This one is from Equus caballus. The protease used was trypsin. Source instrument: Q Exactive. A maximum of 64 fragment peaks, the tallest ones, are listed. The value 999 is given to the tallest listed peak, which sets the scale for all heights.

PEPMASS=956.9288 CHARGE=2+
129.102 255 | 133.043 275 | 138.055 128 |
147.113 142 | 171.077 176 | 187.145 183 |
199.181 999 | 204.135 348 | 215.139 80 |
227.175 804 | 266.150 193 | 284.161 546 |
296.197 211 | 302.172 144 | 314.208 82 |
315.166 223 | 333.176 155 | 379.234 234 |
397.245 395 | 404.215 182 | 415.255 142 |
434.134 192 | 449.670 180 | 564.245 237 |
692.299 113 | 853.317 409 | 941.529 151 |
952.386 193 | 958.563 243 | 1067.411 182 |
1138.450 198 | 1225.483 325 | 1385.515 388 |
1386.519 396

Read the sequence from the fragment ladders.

For the precursor at m/z 956.9288 in charge state 2+, the neutral mass is 1911.843 Da.

In the y series, reading runs from the C-terminus and begins at water plus a proton (19.018):
y1 147.113: +128.095 = K
y2 204.135: +57.022 = G
y3 333.176: +129.041 = E
y4 404.215: +71.039 = A
y5 564.245: +160.030 = C(+57.02)
y7 853.317: +289.072 = a gap that may be C(+57.02) + E (this step gives no order)
y8 952.386: +99.069 = V
y9 1067.411: +115.025 = D
y10 1138.450: +71.039 = A
y11 1225.483: +87.033 = S
y12 1385.515: +160.032 = C(+57.02)
The last y ion falls 527.34 short of MH+, which corresponds to a gap, not read here

The b series goes from the N-terminus, and its starting value is a proton (1.007):
b2 227.175: +226.168 = a gap consistent with L/I + L/I
b3 314.208: +87.033 = S
b4 415.255: +101.047 = T

Given the precursor mass, the b ion at 415.255 and the y ion at 1385.515 break bonds that are 113.09 apart: L/I

The steps fix <gap 226.168>STLC[Carbamidomethyl]SADV<gap 289.072>C[Carbamidomethyl]AEGK, where a mass stands for residues that they leave open. Leu and Ile weigh the same, so both are written L.

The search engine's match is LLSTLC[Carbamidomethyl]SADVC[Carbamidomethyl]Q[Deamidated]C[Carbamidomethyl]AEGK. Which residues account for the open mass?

226.168 Da is LL, whose residues add up to 226.168.
289.072 Da is C[Carbamidomethyl]Q[Deamidated], whose residues add up to 289.073.
Calculated mass 1911.838 Da; observed 1911.843 Da.

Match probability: 99%
Annotated peaks: 129.102 = y1-18, 133.043 = immonium C(cam), 147.113 = y1, 187.145 = internal-TL-28, 199.181 = a2, 204.135 = y2, 215.139 = internal-TL, 227.175 = b2, 284.161 = internal-LST-18, 296.197 = b3-18, 302.172 = internal-LST, 314.208 = b3, 315.166 = y3-18, 333.176 = y3, 397.245 = b4-18, 404.215 = y4, 415.255 = b4, 434.134 = internal-C[Carbamidomethyl]SAD, 564.245 = y5, 853.317 = y7, 952.386 = y8, 1067.411 = y9, 1138.450 = y10, 1225.483 = y11, 1385.515 = y12, 1386.519 = y12 M+1